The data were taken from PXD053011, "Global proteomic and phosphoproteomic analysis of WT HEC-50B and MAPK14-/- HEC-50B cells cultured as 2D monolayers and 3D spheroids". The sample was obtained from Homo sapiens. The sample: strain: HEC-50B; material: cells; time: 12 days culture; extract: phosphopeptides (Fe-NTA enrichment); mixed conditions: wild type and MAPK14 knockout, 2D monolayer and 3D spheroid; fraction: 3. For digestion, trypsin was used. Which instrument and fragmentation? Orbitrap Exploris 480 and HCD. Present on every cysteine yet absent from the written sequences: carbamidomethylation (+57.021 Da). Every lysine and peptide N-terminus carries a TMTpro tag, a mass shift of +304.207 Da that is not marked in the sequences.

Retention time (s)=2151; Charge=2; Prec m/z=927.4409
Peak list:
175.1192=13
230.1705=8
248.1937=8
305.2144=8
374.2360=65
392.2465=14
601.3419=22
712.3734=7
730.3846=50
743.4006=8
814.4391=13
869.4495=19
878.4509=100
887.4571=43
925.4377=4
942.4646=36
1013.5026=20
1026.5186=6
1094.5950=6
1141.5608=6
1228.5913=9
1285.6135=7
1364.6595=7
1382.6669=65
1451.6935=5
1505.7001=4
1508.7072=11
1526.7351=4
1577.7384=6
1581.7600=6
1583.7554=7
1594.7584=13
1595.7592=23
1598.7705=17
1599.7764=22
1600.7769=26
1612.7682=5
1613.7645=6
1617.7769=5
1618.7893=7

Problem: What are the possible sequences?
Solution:
#1 S[Phospho]PGSQAPDEGAGGALR (prob. 0.99)

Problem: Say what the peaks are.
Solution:
* 175.1192 = y1
* 601.3419 = y7
* 730.3846 = y8
* 942.4646 = y10
* 1013.5026 = y11
* 1141.5608 = y12
* 1228.5913 = y13
* 1285.6135 = y14
* 1382.6669 = y15
* 712.3734 = y8-H2O
* 925.4377 = y10-NH3
* 1364.6595 = y15-H2O
* 743.4006 = b5-H3PO4
* 814.4391 = b6-H3PO4
* 1026.5186 = b8-H3PO4
* 878.4509 = precursor-H3PO4++
* 305.2144 = intact tag